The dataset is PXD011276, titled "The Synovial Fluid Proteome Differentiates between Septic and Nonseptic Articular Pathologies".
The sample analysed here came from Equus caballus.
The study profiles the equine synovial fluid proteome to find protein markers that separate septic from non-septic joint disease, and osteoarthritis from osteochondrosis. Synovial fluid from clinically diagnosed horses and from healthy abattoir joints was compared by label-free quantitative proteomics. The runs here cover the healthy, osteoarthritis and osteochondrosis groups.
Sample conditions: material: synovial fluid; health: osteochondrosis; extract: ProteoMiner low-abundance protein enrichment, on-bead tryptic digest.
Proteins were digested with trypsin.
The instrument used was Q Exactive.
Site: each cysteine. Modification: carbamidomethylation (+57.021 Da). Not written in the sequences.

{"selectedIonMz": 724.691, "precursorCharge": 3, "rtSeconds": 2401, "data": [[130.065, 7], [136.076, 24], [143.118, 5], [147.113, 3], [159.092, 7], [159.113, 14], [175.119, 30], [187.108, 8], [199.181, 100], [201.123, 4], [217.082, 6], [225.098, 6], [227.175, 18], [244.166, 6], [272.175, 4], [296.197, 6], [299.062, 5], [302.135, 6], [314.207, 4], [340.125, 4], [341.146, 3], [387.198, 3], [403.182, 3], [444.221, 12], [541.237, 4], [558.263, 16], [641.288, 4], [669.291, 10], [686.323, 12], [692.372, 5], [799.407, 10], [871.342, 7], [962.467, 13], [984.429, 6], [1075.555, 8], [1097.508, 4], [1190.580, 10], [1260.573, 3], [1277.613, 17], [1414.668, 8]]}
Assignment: LISVDTEHSDIYLQNGPDR
ID confidence: firm
Mods: none; Calculated mass: 2171.0495 Da; Matched intensity: 84%; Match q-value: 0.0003; Source protein: Ceruloplasmin (CP, F6PQ46); Residues: 43-61; Species: Equus caballus; Neutral mass: 2171.051 Da
Annotation: 199.18 a2, 175.12 y1, 136.08 imm. Y, 227.18 b2, 1277.61 y11, 558.26 y5, 159.11 SV-CO internal, 962.47 y8, 686.32 y6, 444.22 y4, 799.41 y7, 1190.58 y10, 669.29 y6-NH3, 1075.56 y9, 187.11 SV internal, 1414.67 y12, 225.10 HS internal, 302.14 SVD internal, 217.08 DT internal, 296.20 b3-H2O, 1097.51 b10, 340.13 HSD internal, 314.21 b3, 541.24 y5-NH3, 201.12 IS internal, 403.18 SVDT internal, 387.20 y3